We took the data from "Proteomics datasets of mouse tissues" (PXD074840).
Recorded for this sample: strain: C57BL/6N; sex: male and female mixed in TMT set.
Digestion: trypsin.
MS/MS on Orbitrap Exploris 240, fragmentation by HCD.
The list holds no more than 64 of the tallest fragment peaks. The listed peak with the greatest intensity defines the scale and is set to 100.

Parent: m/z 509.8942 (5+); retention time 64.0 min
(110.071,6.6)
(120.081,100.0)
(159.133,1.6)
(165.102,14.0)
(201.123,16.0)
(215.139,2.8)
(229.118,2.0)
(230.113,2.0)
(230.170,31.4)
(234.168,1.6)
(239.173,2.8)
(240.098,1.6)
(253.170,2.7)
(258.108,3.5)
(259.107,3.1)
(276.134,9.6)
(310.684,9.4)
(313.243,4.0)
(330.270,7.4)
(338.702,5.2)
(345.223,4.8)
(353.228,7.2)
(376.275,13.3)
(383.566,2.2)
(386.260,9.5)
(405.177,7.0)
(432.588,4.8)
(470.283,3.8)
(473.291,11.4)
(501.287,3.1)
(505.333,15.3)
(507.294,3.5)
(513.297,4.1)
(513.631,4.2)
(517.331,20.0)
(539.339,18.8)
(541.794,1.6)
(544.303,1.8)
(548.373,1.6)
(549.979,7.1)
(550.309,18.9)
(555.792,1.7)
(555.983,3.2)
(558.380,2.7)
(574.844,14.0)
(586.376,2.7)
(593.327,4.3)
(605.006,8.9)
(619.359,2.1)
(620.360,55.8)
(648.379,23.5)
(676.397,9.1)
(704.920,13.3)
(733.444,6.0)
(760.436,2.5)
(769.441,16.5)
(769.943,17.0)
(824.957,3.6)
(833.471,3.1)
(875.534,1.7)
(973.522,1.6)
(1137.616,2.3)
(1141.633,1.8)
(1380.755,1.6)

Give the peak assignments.
immonium F (120.081) | b3+ (620.360) | tag ion (230.170) | y6++ (648.379) | y4++ (517.331) | y2+ (539.339) | y8++ isotope (769.943) | y8++ (769.441) | internal DI-CO (201.123) | b2+ (505.333) | y5++ (574.844) | y1+ (376.275) | y7++ (704.920) | internal K[+229.1629]D (473.291) | internal FQ (276.134) | b3++ (310.684) | y3+ (676.397) | y10+++ (605.006) | internal FQE (405.177) | immonium H (110.071) | b4+ (733.444) | y3++ (338.702) | y6+++ (432.588) | y4+++ (345.223) | y8+++ isotope (513.631) | y8+++ (513.297) | y7+++ (470.283) | y9-NH3++ (824.957) | internal QE (258.108) | y9+++ (555.983) | y9++ (833.471) | internal K[+229.1629]DI (586.376) | b2++ (253.170) | y8-H2O++ (760.436) | b7+ (1137.616) | y5+++ (383.566) | internal QE-CO (230.113) | internal DI (229.118) | internal QE-H2O (240.098)

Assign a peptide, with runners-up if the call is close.
FK[+229.1629]DIFQEIFDK[+229.1629]HYK[+229.1629]
Estimated confidence: very strong
Competing matches: none close

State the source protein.
Isocitrate dehydrogenase [NADP], mitochondrial (Idh2, P54071), residues 262 to 275.

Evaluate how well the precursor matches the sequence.
Theoretical m/z 509.8943; mass error -0.1 ppm.

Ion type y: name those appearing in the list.
y1, y2, y3, y4, y5, y6, y7, y8, y9 and y10.

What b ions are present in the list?
b2, b3, b4 and b7.